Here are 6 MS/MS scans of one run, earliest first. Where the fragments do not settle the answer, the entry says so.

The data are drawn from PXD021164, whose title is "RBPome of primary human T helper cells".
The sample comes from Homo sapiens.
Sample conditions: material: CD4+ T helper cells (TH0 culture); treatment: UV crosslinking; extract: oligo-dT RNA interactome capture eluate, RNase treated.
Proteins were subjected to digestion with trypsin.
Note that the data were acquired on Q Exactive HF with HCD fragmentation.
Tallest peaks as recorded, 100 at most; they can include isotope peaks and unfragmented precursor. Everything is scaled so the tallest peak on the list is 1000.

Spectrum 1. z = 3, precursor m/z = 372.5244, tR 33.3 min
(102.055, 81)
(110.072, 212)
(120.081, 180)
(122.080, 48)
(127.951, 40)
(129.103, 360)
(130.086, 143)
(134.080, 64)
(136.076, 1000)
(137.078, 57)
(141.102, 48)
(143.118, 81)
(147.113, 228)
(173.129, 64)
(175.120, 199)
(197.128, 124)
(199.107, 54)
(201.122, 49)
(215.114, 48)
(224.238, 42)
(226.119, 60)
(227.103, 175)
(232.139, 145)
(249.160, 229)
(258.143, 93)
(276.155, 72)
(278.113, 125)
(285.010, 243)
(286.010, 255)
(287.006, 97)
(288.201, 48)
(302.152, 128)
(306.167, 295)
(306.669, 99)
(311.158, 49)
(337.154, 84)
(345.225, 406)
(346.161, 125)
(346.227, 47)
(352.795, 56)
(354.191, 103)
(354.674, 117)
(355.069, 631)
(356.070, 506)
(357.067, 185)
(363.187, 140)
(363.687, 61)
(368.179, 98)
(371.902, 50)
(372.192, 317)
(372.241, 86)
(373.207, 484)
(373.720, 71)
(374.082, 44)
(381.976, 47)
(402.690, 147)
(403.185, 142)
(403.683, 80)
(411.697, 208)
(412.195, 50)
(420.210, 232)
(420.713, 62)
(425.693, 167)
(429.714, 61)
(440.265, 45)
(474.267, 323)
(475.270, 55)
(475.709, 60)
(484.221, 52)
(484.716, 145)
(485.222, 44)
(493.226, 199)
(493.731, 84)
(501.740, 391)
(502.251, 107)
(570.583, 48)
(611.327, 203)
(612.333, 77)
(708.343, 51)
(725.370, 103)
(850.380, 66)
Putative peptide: LYNNHE[+57.0215]IR, probability 0.35
Peak assignments:
110.072: H immonium
136.076: Y immonium
137.078: Y immonium M+1
175.120: y(1)
249.160: a(2)
278.113: internal YN
288.201: y(2)
306.167: y(4)^2
306.669: y(4)^2 M+1
354.674: y(5)-17^2
363.187: y(5)^2
363.687: y(5)^2 M+1
411.697: y(6)-17^2
412.195: y(6)-17^2 M+1
420.210: y(6)^2
420.713: y(6)^2 M+1
474.267: y(3)
475.270: y(3) M+1
493.226: y(7)-17^2
493.731: y(7)-17^2 M+1
501.740: y(7)^2
611.327: y(4)
612.333: y(4) M+1
708.343: y(5)-17
725.370: y(5)

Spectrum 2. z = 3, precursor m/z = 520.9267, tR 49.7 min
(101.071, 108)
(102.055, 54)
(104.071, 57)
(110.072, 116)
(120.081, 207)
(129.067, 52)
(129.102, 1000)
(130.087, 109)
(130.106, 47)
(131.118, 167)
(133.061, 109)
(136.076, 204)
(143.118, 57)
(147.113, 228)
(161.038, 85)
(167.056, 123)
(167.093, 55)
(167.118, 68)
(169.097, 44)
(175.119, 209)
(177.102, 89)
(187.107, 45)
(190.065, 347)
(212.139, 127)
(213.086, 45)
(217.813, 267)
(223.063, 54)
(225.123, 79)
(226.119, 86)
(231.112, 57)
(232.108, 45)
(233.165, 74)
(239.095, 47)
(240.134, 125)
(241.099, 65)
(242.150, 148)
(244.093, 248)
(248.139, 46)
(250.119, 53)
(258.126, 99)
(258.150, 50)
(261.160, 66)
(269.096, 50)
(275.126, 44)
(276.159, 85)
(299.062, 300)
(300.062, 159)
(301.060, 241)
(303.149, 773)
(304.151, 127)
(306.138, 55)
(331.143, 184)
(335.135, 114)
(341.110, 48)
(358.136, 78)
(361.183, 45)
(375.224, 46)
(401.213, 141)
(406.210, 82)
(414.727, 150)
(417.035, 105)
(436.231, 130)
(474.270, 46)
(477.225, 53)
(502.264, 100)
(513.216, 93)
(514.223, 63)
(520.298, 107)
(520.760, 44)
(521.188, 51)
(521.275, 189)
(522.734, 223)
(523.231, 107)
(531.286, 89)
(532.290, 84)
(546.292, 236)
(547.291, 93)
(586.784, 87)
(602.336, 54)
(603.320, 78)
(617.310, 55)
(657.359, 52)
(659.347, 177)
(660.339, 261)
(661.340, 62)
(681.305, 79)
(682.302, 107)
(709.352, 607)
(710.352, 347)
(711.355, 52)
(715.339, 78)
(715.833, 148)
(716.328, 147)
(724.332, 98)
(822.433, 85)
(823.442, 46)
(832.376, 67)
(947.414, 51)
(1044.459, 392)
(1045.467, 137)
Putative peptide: IQFKPDD[+57.0215]GTTPER, probability 0.80 / IQFKPD[+57.0215]DGTTPER, probability 0.10
Peak assignments, assuming the first:
101.071: Q immonium
102.055: E immonium
120.081: F immonium
175.119: y(1)
225.123: b(2)-17
242.150: b(2)
401.213: y(3)
502.264: y(4)
522.734: y(9)^2
523.231: y(9)^2 M+1
586.784: y(10)^2
603.320: y(5)
660.339: y(6)
661.340: y(6) M+1
715.339: y(12)-18^2
715.833: y(12)-17^2
716.328: y(12)-17^2 M+1
724.332: y(12)^2
832.376: y(7)
947.414: y(8)
1044.459: y(9)
1045.467: y(9) M+1

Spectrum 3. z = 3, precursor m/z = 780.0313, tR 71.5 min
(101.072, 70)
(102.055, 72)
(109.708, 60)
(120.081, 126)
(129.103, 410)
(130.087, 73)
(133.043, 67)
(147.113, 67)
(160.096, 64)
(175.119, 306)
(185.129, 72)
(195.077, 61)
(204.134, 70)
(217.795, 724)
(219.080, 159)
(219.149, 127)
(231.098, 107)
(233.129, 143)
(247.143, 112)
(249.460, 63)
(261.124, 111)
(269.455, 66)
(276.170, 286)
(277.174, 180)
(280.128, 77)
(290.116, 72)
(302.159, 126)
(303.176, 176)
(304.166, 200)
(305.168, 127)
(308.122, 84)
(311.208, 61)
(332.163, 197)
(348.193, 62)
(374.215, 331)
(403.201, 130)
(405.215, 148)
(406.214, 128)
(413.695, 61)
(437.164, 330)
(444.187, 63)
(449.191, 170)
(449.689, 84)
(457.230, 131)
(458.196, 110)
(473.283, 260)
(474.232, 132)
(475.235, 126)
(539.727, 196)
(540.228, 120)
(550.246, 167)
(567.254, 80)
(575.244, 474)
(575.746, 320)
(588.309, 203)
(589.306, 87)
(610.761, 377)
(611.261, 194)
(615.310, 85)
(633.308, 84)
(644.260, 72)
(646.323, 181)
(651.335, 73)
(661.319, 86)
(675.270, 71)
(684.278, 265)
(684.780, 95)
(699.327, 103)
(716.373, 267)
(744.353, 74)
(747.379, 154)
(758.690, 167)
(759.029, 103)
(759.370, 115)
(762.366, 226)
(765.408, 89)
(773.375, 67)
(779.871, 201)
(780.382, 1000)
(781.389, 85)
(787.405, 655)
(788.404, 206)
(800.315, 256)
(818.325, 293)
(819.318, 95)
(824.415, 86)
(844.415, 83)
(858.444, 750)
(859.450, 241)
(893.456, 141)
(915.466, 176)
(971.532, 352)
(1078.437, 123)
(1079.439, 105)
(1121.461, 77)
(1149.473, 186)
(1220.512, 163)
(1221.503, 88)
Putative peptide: ADRDE[+57.0215]SSPYAAM[+15.9949]LAAQDVAQR, probability 0.25 / ADRD[+57.0215]ESSPYAAM[+15.9949]LAAQDVAQR, probability 0.20 / AD[+57.0215]RDESSPYAAM[+15.9949]LAAQDVAQR, probability 0.20 / [+57.0215]-ADRDESSPYAAM[+15.9949]LAAQDVAQR, probability 0.10
Peak assignments, assuming the first:
101.072: Q immonium
175.119: y(1)
185.129: internal LA
219.080: internal AM[+15.9949]
233.129: internal PY-28
261.124: internal PY
290.116: internal AAM[+15.9949]
303.176: y(2)
332.163: internal PYA
374.215: y(3)
403.201: internal AAM[+15.9949]L
449.191: b(8)-18^2
449.689: b(8)-18^2 M+1
458.196: b(4)
473.283: y(4)
539.727: b(9)^2
540.228: b(9)^2 M+1
575.244: b(10)^2
575.746: b(10)^2 M+1
588.309: y(5)
610.761: b(11)^2
611.261: b(11)^2 M+1
644.260: b(5)
675.270: b(12)-18^2
684.278: b(12)^2
684.780: b(12)^2 M+1
716.373: y(6)
758.690: precursor-64^3
759.029: precursor-64^3 M+1
759.370: precursor-64^3 M+2
787.405: y(7)
788.404: y(7) M+1
800.315: b(7)-18
818.325: b(7)
858.444: y(8)
859.450: y(8) M+1
971.532: y(9)
1078.437: b(9)
1079.439: b(9) M+1
1149.473: b(10)
1220.512: b(11)

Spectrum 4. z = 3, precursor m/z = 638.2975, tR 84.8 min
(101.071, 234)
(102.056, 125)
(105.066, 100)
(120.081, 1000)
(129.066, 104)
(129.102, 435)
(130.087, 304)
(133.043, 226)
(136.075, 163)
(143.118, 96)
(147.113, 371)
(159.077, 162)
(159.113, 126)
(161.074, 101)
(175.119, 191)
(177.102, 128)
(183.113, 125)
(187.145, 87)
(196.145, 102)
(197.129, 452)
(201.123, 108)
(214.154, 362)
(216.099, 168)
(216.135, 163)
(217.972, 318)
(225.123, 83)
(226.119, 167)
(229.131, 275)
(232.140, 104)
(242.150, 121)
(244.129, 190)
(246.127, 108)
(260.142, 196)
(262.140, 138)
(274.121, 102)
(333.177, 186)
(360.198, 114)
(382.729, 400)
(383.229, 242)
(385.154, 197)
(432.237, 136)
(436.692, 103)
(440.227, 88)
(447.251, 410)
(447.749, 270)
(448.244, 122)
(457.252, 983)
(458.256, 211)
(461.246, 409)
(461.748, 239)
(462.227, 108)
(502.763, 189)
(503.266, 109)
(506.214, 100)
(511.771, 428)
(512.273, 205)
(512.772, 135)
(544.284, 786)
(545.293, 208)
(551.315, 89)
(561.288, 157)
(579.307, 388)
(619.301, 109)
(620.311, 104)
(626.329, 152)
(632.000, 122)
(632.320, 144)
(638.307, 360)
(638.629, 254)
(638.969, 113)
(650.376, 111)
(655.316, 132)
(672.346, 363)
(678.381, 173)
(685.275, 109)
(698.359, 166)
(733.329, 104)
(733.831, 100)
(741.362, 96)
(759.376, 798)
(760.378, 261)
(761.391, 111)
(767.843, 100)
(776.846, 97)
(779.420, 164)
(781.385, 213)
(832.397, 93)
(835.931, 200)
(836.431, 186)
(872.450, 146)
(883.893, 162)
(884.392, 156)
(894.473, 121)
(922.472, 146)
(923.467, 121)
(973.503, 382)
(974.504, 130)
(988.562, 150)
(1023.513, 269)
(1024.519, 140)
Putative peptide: RGFAFVTFDDH[+57.0215]DSVDK, probability 0.45 / RGFAFVTFDD[+57.0215]HDSVDK, probability 0.15 / RGFAFVTFDDHD[+57.0215]SVDK, probability 0.10
Peak assignments, assuming the first:
120.081: F immonium
129.102: y(1)-18
130.087: y(1)-17
147.113: y(1)
244.129: y(2)-18
262.140: y(2)
432.237: b(4)
436.692: y(7)^2
448.244: y(4)
579.307: b(5)
650.376: a(6)
678.381: b(6)
733.329: b(12)^2
733.831: b(12)^2 M+1
767.843: b(13)-18^2
776.846: b(13)^2
779.420: b(7)
883.893: b(15)^2
884.392: b(15)^2 M+1
1023.513: b(9)-18
1024.519: b(9)-18 M+1

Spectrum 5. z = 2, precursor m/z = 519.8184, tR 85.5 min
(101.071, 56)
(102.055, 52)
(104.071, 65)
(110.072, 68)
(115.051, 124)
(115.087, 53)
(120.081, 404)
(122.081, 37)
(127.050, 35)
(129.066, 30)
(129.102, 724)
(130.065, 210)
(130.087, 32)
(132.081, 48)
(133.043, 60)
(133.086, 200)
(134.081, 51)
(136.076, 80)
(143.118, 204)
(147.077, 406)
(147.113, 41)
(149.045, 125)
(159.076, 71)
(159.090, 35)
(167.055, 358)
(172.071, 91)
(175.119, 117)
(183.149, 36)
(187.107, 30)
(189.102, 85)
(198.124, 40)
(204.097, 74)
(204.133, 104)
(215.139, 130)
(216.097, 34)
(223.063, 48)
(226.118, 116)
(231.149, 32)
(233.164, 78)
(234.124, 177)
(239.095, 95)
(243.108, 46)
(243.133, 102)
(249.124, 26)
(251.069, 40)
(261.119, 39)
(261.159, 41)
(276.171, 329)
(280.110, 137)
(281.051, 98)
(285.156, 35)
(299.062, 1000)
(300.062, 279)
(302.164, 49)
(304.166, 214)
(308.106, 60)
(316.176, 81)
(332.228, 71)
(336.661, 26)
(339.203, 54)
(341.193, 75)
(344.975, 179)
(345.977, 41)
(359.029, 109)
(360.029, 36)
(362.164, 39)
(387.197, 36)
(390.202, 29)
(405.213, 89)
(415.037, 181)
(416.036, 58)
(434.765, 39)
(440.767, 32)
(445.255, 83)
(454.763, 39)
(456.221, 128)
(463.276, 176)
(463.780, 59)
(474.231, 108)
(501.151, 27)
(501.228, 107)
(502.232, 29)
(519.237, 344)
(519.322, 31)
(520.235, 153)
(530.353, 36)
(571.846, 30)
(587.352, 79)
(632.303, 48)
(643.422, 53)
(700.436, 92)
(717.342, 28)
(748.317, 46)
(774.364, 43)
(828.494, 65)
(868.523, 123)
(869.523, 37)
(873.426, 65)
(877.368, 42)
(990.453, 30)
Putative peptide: not identified

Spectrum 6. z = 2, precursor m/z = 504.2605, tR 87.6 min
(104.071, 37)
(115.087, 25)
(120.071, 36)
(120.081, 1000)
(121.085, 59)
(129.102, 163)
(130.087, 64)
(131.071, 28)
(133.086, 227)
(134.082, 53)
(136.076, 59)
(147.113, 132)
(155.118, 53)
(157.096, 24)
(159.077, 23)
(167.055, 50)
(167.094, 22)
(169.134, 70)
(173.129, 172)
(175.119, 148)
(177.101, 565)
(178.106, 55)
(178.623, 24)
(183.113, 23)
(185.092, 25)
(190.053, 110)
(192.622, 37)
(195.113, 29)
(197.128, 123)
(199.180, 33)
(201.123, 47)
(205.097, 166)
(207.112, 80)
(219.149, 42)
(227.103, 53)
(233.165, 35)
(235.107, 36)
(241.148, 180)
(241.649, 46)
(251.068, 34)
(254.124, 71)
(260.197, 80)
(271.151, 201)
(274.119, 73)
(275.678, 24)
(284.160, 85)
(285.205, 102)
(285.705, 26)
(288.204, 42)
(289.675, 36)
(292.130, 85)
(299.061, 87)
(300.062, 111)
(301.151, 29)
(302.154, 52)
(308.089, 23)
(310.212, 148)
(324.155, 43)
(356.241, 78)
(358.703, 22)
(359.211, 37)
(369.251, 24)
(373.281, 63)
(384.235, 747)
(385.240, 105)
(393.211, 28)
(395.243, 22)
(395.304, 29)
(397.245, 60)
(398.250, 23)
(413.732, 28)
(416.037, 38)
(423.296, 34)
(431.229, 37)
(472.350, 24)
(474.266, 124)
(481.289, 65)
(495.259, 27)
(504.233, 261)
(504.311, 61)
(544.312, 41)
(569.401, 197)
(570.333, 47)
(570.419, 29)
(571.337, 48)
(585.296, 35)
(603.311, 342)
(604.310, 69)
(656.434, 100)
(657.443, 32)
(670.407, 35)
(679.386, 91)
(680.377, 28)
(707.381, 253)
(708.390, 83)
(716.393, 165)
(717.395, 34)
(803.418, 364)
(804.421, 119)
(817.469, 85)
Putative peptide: GFSLEE[+57.0215]LR, probability 0.75
Peak assignments:
120.081: F immonium
121.085: F immonium M+1
175.119: y(1)
177.101: a(2)
178.106: a(2) M+1
205.097: b(2)
274.119: b(3)-18
288.204: y(2)
292.130: b(3)
302.154: y(4)^2
358.703: y(5)^2
393.211: y(6)-18^2
474.266: y(3)
495.259: precursor-18^2
585.296: y(4)-18
603.311: y(4)
604.310: y(4) M+1
716.393: y(5)
717.395: y(5) M+1
803.418: y(6)
804.421: y(6) M+1